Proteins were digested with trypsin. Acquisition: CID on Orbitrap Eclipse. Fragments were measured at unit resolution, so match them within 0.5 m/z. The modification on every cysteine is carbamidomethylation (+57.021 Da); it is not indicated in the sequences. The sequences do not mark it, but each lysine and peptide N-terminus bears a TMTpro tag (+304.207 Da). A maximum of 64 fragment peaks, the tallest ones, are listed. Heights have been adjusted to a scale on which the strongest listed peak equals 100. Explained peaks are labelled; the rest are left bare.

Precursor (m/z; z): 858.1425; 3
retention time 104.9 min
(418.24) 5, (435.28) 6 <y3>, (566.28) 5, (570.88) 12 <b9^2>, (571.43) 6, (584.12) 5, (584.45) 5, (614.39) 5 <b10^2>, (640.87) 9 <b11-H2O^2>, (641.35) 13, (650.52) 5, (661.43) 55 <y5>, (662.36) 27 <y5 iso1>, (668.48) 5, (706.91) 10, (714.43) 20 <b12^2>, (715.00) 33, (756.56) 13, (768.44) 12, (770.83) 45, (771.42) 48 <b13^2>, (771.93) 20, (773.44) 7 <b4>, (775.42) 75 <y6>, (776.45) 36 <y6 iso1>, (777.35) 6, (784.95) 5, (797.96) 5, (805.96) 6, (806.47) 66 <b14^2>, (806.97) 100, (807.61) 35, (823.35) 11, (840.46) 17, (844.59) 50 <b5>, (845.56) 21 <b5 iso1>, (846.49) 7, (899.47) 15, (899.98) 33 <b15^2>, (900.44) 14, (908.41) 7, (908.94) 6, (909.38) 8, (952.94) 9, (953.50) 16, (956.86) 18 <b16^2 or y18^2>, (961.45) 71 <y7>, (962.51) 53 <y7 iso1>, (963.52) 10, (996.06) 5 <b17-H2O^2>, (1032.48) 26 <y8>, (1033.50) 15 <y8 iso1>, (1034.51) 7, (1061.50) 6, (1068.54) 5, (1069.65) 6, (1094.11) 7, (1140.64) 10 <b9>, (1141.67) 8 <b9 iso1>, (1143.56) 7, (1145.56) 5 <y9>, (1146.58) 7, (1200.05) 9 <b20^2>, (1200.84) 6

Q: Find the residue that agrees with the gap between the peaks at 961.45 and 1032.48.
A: Difference 71.03, in line with alanine (A) (residue mass 71.04).

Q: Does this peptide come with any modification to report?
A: No, none.

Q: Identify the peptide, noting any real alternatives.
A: ILELAPAGASAELAWNPEFLR
Conf.: 99%